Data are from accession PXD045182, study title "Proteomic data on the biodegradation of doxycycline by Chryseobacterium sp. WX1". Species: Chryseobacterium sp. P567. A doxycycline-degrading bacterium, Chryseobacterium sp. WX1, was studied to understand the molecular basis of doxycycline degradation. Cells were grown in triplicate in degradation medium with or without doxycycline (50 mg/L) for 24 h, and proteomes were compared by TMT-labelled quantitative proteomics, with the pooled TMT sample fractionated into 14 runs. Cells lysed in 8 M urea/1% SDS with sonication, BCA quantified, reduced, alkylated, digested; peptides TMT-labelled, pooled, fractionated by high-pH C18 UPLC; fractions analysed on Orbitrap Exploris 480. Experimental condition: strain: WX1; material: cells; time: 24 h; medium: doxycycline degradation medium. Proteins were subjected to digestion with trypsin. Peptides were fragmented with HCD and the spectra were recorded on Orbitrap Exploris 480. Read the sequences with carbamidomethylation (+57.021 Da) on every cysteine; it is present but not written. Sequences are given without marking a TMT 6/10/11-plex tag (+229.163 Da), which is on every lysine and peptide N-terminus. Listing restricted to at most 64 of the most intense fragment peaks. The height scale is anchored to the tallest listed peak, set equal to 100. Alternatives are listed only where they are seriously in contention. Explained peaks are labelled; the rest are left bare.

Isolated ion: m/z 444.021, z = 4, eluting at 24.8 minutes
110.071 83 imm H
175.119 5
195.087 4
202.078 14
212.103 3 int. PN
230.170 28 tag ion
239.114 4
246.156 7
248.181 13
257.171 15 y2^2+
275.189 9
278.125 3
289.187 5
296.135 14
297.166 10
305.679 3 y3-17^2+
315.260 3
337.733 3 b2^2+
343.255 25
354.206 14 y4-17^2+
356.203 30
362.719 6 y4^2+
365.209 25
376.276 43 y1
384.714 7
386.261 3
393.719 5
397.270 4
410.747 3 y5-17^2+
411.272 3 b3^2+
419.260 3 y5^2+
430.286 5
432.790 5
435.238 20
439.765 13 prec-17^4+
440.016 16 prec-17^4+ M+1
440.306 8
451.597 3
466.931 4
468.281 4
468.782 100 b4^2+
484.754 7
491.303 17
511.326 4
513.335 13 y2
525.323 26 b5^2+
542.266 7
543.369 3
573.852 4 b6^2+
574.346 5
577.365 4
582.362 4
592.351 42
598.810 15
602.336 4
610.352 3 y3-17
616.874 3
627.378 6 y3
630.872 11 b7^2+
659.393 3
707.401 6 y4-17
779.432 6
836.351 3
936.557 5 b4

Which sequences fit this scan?
* KSFDLPNHK (confidence 0.99)